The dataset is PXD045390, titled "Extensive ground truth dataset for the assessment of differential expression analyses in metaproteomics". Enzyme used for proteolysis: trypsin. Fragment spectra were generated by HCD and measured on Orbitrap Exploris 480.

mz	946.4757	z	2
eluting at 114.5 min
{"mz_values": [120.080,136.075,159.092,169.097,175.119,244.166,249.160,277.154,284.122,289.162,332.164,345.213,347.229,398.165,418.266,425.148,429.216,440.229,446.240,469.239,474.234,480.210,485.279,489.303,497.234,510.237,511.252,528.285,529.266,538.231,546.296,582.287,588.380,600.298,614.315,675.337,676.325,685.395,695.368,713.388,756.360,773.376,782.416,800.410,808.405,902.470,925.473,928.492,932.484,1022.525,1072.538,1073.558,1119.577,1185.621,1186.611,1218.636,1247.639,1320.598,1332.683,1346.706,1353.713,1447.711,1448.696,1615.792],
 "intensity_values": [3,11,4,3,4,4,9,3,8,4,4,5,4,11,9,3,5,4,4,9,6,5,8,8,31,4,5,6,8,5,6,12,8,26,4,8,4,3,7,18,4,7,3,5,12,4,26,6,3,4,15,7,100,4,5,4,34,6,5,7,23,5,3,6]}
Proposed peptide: LYPADNVPFSLSAVEGGR
Confidence: 0.99
Modified residues: none | Calculated monoisotopic mass: 1890.9476 Da | Precursor mass error: -5.7 ppm | Precursor neutral mass: 1890.937 Da
Fragment matches:
* 120.08 = immonium F
* 136.08 = immonium Y
* 175.12 = y1
* 249.16 = a2
* 277.15 = b2
* 284.12 = PAD internal
* 289.16 = y3
* 398.17 = PADN internal
* 497.23 = PADNV internal
* 675.34 = y7
* 756.36 = b7-NH3
* 773.38 = b7
* 808.41 = y16^2
* 1022.53 = y10
* 1119.58 = y11
* 1218.64 = y12
* 1332.68 = y13
* 1447.71 = y14
* 1615.79 = y16